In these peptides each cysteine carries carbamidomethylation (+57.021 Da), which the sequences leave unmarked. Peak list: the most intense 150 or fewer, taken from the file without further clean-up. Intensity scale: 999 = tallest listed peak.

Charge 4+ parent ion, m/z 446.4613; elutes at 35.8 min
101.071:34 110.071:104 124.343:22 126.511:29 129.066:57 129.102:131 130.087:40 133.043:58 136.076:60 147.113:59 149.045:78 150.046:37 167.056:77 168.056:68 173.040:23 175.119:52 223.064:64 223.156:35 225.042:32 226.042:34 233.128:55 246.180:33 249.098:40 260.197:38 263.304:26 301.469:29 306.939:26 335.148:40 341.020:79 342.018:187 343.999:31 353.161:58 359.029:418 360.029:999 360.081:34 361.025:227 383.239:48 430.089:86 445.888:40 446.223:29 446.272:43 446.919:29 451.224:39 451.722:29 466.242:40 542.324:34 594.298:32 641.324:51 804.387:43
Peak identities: 147.113 = y1 +K, 246.180 = y2 +V, 383.239 = y3 +H, 641.324 = y5 +EE, 804.387 = y6 +Y, 451.224 = y7(2+) +P, 466.242 = b4, 594.298 = b5 +Q, 129.102 = y1-H2O, 130.087 = y1-NH3, 335.148 = b3-H2O, 101.071 = imm(Q), 110.071 = imm(H), 133.043 = imm(C(cam)), 136.076 = imm(Y), 451.722 = y7(2+) 13C
Possible peptides:
* SQHLQQCPYEEHVK (99%)
Chemical formula: C76H115N23O25S; Intensity explained: 21%; Backbone bonds with an ion: 8 of 13; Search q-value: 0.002; Neutral mass: 1781.816 Da

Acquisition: The sample was sourced from Sus scrofa domesticus. Protein cleavage by trypsin. MS2 spectra: HCD, acquired on Q Exactive HF.